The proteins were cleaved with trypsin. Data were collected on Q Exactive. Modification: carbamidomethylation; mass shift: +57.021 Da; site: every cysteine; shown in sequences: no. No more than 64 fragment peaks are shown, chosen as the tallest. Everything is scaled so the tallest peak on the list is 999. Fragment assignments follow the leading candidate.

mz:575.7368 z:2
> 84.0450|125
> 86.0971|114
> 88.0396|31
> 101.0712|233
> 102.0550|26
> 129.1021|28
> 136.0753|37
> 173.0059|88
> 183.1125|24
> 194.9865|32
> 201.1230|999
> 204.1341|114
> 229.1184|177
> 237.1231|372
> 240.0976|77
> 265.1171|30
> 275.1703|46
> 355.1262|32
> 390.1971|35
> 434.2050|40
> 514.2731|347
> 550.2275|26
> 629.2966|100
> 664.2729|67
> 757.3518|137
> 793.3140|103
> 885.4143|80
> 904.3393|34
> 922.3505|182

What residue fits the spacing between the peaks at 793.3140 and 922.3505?
The match is glutamate (E): gap 129.0365, residue mass 129.0426.

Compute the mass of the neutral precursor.
Take the m/z, subtract 1.00728, multiply what remains by 2, and you get 1149.459 Da.

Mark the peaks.
204.1341 y2+; 275.1703 y3+; 390.1971 y4+; 550.2275 y5+; 664.2729 y6+; 793.3140 y7+; 922.3505 y8+; 229.1184 b2+; 129.1021 y1-H2O+; 904.3393 y8-H2O+; 88.0396 a1+; 201.1230 a2+; 84.0450 imm(E-H2O); 86.0971 imm(L/I); 102.0550 imm(E)

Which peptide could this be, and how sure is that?
DIEENCDAGK
Confidence in the match: 99%